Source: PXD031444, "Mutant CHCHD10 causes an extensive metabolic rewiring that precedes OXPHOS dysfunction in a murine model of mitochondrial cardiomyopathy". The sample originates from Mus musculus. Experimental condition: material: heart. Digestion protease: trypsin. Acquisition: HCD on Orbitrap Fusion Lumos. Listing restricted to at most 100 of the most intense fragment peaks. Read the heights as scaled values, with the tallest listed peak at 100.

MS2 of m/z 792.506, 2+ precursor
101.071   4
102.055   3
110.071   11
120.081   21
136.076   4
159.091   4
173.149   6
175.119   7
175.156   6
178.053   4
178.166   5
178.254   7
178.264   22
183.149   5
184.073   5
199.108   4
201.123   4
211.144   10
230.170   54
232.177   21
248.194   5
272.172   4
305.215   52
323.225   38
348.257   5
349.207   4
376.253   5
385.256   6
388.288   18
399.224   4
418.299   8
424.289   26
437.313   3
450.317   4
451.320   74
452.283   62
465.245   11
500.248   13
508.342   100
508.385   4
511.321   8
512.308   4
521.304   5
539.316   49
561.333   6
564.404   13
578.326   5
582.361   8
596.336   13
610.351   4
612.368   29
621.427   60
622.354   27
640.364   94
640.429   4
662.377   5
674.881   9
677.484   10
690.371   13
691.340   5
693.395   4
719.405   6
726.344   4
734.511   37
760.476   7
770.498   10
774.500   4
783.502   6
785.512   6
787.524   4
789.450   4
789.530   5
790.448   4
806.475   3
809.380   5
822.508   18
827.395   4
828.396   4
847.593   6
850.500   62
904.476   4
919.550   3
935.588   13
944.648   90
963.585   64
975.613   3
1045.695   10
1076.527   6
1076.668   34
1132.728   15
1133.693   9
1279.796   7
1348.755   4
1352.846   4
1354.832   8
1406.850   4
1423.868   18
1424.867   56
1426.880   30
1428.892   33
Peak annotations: 451.320 -> y_1 +K[TMTpro], 564.404 -> y_2 +L, 677.484 -> y_3 +I, 734.511 -> y_4 +G, 847.593 -> y_5 +L, 944.648 -> y_6 +P, 1045.695 -> y_7 +T, 1132.728 -> y_8 +S, 452.283 -> b_1 +[TMTpro]-F, 539.316 -> b_2 +S, 640.364 -> b_3 +T, 850.500 -> b_5 +PL, 1133.693 -> b_8 +GIL, 521.304 -> b_2-H2O, 622.354 -> b_3-H2O, 719.405 -> b_4-H2O, 424.289 -> a_1, 511.321 -> a_2, 612.368 -> a_3, 822.508 -> a_5, 783.502 -> prec-H2O++, 183.149 -> internal PL-CO, 199.108 -> internal TP, 211.144 -> internal PL, 399.224 -> internal STPL, 120.081 -> imm(F), 305.215 -> intact tag
Best match: [TMTpro]-FSTPLGILK[TMTpro]
P(correct): 0.65
Other candidates: [TMTpro]-FSPTLGILK[TMTpro], probability 0.05; anything else, probability 0.30
Neutral mass: 1582.997 Da